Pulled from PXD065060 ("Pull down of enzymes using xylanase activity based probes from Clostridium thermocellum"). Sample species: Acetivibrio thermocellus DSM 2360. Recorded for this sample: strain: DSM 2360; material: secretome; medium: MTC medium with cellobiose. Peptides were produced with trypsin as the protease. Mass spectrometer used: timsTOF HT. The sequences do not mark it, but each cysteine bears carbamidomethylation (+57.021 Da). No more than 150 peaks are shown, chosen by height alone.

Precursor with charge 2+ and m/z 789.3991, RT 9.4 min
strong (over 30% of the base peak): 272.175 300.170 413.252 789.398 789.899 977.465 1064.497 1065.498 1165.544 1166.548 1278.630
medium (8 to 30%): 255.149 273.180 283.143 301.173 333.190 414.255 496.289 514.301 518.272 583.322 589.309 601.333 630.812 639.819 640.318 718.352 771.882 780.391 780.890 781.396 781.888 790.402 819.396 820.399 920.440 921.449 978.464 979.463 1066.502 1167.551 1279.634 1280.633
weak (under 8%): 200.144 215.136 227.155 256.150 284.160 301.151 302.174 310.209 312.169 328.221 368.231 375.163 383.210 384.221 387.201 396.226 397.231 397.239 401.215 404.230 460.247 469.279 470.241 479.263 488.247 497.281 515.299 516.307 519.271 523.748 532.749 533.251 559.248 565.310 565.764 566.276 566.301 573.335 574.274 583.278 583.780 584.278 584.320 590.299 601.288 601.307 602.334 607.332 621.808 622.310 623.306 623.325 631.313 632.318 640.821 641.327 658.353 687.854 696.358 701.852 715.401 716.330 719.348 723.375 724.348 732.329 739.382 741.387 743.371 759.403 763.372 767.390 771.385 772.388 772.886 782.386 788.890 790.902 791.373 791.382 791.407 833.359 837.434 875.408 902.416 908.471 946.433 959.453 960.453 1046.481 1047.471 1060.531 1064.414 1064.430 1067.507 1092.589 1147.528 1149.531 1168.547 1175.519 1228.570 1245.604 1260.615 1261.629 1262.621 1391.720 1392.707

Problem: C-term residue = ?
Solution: Residue: lysine (K).

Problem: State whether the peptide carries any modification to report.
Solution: No modification to report.

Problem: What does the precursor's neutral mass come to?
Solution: 1576.784 Da, calculated as (m/z − 1.00728) × 2.

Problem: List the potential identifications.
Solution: WLLTSGTTEANAWK
Est. probability: 99%
Competing matches: none found

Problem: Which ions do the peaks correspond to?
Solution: a2 at 272.18, a2 13C at 273.18, b2 at 300.17, b2 13C at 301.17, b2 13C2 at 302.17, int LLT-H2O at 310.21, int LLT at 328.22, y2 at 333.19, y3-NH3 at 387.20, y3 at 404.23, b3 at 413.25, b3 13C at 414.26, b4-H2O at 496.29, b4 at 514.30, y4 at 518.27, y4 13C at 519.27, y10-H2O++ at 523.75, y10++ at 532.75, y10++ 13C at 533.25, a5 at 573.34, y11-H2O++ at 574.27, y11++ at 583.28, b5-H2O at 583.32, y11++ 13C at 583.78, y11++ 13C2 at 584.28, b5-H2O 13C at 584.32, y5 at 589.31, b5 at 601.33, b5 13C at 602.33, y12-H2O++ at 630.81, y12-H2O++ 13C at 631.31, y12++ at 639.82, y12++ 13C at 640.32, y12++ 13C2 at 640.82, b6 at 658.35, y13-NH3++ at 687.85, y13++ at 696.36, y6 at 718.35, y6 13C at 719.35, b7-H2O at 741.39, b7 at 759.40, precursor-H2O++ at 780.39, precursor-NH3++ at 780.89, precursor-NH3++ 13C at 781.40, precursor++ at 789.40, precursor++ 13C at 789.90, precursor++ 13C2 at 790.40, precursor++ 13C3 at 790.90, y7 at 819.40, y7 13C at 820.40, y8 at 920.44, y8 13C at 921.45, y9-H2O at 959.45, y9-H2O 13C at 960.45, y9 at 977.47, y9 13C at 978.46, y9 13C2 at 979.46, y10-H2O at 1046.48, y10-NH3 at 1047.47, b10 at 1060.53, y10 at 1064.50, y10 13C at 1065.50, y10 13C2 at 1066.50, y10 13C3 at 1067.51, y11-H2O at 1147.53, y11 at 1165.54, y11 13C at 1166.55, y11 13C2 at 1167.55, y11 13C3 at 1168.55, b12-NH3 at 1228.57, b12 at 1245.60, y12-H2O at 1260.62, y12 at 1278.63, y12 13C at 1279.63, y12 13C2 at 1280.63, y13 at 1391.72

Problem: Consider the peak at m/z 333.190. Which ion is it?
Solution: Peak at m/z 333.190, assigned y2: the last 2 residues (WK), charge 1+.

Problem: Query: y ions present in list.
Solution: y2, y3, y4, y5, y6, y7, y8, y9, y10, y11, y12 and y13.

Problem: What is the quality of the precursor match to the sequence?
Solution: Since the calculated m/z is 789.4016, the error works out to -3.1 ppm.

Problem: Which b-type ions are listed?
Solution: b2, b3, b4, b5, b6, b7, b10 and b12.